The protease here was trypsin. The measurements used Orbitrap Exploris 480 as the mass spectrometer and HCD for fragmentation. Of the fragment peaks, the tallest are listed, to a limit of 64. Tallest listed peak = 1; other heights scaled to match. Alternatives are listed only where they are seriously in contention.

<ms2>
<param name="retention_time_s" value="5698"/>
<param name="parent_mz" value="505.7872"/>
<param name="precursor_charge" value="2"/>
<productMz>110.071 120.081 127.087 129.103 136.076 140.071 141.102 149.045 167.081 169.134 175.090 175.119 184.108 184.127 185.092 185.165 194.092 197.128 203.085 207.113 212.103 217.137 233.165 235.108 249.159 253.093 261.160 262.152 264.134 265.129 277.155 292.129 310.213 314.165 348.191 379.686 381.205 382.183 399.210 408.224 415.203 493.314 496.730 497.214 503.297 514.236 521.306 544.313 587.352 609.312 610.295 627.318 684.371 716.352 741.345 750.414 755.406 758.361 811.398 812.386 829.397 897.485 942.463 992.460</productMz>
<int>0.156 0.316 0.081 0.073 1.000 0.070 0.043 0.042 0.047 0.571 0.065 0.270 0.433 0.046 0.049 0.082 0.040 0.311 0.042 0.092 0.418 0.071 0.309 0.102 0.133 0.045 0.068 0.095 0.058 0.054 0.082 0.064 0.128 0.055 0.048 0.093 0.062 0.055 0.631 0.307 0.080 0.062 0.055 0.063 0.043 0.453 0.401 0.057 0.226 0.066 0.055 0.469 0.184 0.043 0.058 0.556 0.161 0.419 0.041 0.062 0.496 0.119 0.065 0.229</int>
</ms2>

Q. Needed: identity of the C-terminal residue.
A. Arginine (R)

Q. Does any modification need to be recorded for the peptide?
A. No, none.

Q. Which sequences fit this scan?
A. LFYGLIER
Confidence: near certain

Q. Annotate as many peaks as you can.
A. immonium F at 120.08 | immonium Y at 136.08 | y1 at 175.12 | a2 at 233.17 | b2 at 261.16 | y5 at 587.35 | y6 at 750.41 | y7 at 897.49